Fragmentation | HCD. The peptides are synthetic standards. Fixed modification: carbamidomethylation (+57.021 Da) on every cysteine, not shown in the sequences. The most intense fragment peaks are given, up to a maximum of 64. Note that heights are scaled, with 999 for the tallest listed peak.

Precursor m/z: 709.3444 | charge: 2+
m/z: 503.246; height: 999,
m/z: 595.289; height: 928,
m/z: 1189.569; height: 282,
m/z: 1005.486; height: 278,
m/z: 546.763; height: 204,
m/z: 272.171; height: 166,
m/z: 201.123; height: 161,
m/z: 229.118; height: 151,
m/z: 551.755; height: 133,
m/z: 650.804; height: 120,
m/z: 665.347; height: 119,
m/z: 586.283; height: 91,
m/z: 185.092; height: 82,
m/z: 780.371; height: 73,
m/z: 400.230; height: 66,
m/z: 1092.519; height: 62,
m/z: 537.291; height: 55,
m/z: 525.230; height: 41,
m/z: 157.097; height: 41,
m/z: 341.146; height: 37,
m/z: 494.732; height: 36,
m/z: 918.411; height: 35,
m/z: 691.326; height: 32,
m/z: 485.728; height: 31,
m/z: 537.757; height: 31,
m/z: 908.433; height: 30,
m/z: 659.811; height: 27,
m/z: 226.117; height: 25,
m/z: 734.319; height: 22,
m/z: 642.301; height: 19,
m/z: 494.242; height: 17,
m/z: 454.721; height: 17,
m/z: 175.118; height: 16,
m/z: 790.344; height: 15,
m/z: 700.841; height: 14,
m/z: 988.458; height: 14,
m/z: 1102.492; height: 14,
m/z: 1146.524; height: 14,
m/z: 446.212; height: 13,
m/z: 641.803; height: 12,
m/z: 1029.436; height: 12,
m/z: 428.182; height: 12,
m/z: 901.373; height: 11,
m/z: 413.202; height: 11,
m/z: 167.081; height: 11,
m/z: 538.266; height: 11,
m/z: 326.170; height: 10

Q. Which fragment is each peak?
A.
* 175.118 = y1 +R
* 272.171 = y2 +P
* 400.230 = y3 +Q
* 537.291 = y4 +H
* 665.347 = y5 +Q
* 780.371 = y6 +D
* 908.433 = y7 +Q
* 454.721 = y7++
* 1005.486 = y8 +P
* 503.246 = y8++
* 1092.519 = y9 +S
* 546.763 = y9++
* 1189.569 = y10 +P
* 595.289 = y10++
* 659.811 = y11++ +E
* 229.118 = b2 +VE
* 326.170 = b3 +P
* 413.202 = b4 +S
* 1146.524 = b10
* 446.212 = y7-NH3++
* 988.458 = y8-NH3
* 494.242 = y8-H2O++
* 494.732 = y8-NH3++
* 537.757 = y9-H2O++
* 586.283 = y10-H2O++
* 650.804 = y11-H2O++
* 201.123 = a2
* 157.097 = PS-CO internal
* 167.081 = PS-H2O internal
* 185.092 = PS internal
* 226.117 = PQ internal
* 341.146 = PQD internal
* 525.230 = PSPQD internal
* 734.319 = PQDQHQ internal

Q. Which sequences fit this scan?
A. VEPSPQDQHQPR
Assignment confidence: very strong, 99%

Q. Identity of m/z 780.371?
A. The peak at m/z 780.371 comes from y6, that is, the last 6 residues (DQHQPR), charge 1+.

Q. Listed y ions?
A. y1, y2, y3, y4, y5, y6, y7, y8, y9, y10 and y11.

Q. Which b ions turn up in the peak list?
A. b2, b3, b4 and b10.

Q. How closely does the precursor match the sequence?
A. The deviation from the calculated m/z of 709.3446 is -0.2 ppm.